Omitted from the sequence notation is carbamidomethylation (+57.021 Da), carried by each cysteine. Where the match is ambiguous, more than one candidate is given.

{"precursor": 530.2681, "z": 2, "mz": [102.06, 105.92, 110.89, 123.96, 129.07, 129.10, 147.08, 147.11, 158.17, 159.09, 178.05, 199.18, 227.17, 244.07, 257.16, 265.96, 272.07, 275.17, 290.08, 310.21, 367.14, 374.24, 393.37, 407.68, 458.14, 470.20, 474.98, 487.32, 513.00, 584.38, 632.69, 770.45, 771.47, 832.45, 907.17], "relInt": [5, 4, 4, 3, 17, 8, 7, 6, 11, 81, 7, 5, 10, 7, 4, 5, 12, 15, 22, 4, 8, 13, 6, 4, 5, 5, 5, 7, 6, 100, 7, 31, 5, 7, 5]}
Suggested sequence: ECWPLVQK, high
Formula: C48H74N12O13S | Monoisotopic mass: 1058.5219 Da | Mass error: -0.2 ppm | Cleavages seen: 6 of 7 | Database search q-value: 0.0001 | Source protein: KRR1 small subunit processome component homolog (KRR1, Q13601) | Residues: 74-81 | Precursor neutral mass: 1058.522 Da
What each peak is:
102.06,a1
129.10,y1-18
147.11,y1
159.09,Imm-W
257.16,y2-18
272.07,b2-18
275.17,y2
290.08,b2
310.21,int(PLV)
374.24,y3
458.14,b3-18
487.32,y4
584.38,y5
770.45,y6

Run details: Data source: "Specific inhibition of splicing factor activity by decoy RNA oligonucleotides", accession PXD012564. The biological source of the sample is Homo sapiens. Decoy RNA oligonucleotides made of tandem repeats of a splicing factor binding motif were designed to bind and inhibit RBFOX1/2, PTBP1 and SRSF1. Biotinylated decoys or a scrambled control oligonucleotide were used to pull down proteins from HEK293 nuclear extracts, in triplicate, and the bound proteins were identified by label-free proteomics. Sample conditions: strain: HEK293; material: nuclear extract; extract: biotinylated RNA oligonucleotide pull-down. Protease: trypsin. Note that the instrument was Q Exactive. These are deconvoluted peaks, so an ion of higher charge, the precursor included, can appear at its 1+ m/z.